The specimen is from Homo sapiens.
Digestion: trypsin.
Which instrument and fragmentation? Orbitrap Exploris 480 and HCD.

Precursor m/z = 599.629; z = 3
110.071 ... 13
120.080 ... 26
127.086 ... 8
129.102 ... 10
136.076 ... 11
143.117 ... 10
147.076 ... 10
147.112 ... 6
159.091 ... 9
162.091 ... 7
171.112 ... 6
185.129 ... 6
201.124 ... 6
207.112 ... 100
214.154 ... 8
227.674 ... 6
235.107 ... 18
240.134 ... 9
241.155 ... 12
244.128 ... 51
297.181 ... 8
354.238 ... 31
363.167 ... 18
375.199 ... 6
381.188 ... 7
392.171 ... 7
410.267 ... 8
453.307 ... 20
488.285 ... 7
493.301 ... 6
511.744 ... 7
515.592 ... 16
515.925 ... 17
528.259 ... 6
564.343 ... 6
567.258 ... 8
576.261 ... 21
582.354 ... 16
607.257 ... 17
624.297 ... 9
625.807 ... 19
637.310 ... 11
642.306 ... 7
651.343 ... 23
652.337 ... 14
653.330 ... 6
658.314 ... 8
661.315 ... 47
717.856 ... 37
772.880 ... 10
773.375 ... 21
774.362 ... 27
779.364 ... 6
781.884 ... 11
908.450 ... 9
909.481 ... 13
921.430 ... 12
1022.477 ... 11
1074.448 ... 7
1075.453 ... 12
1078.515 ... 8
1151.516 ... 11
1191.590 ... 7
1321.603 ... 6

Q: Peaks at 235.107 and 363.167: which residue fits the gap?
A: The match is glutamine (Q): gap 128.060, residue mass 128.059.

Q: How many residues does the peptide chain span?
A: Number of residues: 15.

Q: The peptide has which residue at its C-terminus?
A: Q, that is, glutamine.

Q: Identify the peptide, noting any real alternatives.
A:
#1 SFQLAVETFHQQHPQ - 99%

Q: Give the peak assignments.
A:
  147.08 y1
  244.13 y2
  381.19 y3
  637.31 y5
  774.36 y6
  921.43 y7
  1022.48 y8
  511.74 y8^2
  1151.52 y9
  576.26 y9^2
  625.81 y10^2
  1321.60 y11
  661.32 y11^2
  717.86 y12^2
  781.88 y13^2
  235.11 b2
  363.17 b3
  567.26 y9-H2O^2
  772.88 y13-H2O^2
  773.38 y13-NH3^2
  207.11 a2
  143.12 internal-AV-CO
  171.11 internal-AV
  185.13 internal-LA
  110.07 immonium H
  120.08 immonium F